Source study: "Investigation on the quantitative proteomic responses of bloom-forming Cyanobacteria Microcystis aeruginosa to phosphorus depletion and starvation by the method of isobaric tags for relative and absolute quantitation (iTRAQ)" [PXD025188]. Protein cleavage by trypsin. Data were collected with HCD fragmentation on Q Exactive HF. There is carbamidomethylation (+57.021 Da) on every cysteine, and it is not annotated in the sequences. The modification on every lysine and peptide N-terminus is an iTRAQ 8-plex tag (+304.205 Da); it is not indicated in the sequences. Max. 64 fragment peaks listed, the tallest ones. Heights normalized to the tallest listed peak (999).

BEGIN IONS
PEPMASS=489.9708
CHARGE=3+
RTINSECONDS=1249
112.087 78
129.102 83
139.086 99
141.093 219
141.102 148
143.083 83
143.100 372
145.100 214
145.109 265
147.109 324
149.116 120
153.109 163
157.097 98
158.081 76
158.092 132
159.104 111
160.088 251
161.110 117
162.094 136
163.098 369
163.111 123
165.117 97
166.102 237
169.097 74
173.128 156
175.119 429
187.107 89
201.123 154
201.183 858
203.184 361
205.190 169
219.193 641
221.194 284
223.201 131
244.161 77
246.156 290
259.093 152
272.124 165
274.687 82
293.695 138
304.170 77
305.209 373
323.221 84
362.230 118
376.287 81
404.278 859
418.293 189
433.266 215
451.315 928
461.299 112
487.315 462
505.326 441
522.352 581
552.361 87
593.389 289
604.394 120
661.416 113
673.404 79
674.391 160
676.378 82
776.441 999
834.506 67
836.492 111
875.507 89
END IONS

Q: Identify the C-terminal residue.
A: Lysine, i.e. K.

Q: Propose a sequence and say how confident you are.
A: VTVGDVAAK
Reliability: almost certain, 99%

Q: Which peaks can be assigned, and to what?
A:
ion	m/z
b5	776.441
y1	451.315
b1	404.278
y2	522.352
b2-H2O	487.315
b2	505.326
tag ion	305.209
y3	593.389
internal-VGD	272.124
b3	604.394
b4	661.416
b6	875.507
a1	376.287